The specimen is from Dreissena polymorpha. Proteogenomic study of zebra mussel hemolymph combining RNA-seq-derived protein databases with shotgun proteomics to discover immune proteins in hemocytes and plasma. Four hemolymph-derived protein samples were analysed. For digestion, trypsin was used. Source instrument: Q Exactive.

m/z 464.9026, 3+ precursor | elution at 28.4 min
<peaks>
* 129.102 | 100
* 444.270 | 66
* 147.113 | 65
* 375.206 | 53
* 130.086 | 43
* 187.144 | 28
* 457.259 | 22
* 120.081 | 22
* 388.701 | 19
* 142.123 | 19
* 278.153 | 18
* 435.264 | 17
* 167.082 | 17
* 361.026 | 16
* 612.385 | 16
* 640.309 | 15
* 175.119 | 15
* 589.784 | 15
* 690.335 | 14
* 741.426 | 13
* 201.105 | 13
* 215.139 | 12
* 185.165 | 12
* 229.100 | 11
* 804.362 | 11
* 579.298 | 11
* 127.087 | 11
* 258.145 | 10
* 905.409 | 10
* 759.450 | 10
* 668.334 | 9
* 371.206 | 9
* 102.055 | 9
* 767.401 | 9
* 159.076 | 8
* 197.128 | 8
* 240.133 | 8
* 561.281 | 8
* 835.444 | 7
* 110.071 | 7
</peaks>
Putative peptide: ITGGNDKQGFPMK 0.99
Modifications: none
Calculated mass: 1391.6867 Da
Mass error: -0.5 ppm
Share of listed intensity explained: 57%
From protein: 40S ribosomal protein S6 (DPMN_110450, A0A9D4KD07)
Marked peaks: 120.08: imm. F, 129.10: y1-H2O, 130.09: y1-NH3, 147.11: y1, 159.08: internal TG, 187.14: a2, 197.13: b2-H2O, 201.11: internal PM-CO, 215.14: b2, 229.10: internal PM, 278.15: y2, 375.21: y3, 579.30: y5, 589.78: y11(2+), 640.31: y12(2+), 668.33: b7-H2O, 690.34: y6-NH3, 835.44: y7